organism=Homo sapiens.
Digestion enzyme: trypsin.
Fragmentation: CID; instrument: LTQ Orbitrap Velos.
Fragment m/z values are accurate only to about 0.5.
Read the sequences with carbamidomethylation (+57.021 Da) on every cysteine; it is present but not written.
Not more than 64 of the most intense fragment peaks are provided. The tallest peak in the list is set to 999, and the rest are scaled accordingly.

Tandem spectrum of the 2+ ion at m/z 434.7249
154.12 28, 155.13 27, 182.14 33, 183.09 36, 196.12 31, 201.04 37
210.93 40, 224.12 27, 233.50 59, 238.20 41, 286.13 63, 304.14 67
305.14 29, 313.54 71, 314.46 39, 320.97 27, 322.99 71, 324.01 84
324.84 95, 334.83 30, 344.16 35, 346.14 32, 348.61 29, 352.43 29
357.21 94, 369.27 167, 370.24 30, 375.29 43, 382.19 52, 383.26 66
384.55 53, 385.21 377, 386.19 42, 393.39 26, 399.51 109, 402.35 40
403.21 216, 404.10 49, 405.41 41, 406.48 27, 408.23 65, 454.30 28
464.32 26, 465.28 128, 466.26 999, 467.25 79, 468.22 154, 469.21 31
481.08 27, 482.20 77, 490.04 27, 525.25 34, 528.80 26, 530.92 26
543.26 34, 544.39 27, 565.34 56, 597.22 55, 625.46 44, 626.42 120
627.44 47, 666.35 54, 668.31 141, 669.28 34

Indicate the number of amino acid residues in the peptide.
8 amino acid residues.

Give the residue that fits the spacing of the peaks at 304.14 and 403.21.
A residue mass of 99.07, that of valine (V), matches the observed gap of 99.07.

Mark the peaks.
369.27: y3 +SPR(+10)
466.26: y4 +P
565.34: y5 +V
304.14: b3 +SDT
403.21: b4 +V
324.84: y6-H2O²⁺
286.13: b3-H2O
385.21: b4-H2O
482.20: b5-H2O
370.24: y3 M+1
386.19: b4-H2O M+1
404.10: b4 M+1
467.25: y4 M+1

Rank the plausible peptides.
#1 SDTVPSPR(+10) (98%)

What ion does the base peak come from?
That's y4 at m/z 466.26, in other words the last 4 residues (PSPR), charge 1+.

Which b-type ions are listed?
b3 and b4.

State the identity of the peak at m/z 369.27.
m/z 369.27 = y3; the last 3 residues (SPR), charge 1+.

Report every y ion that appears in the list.
y3, y4 and y5.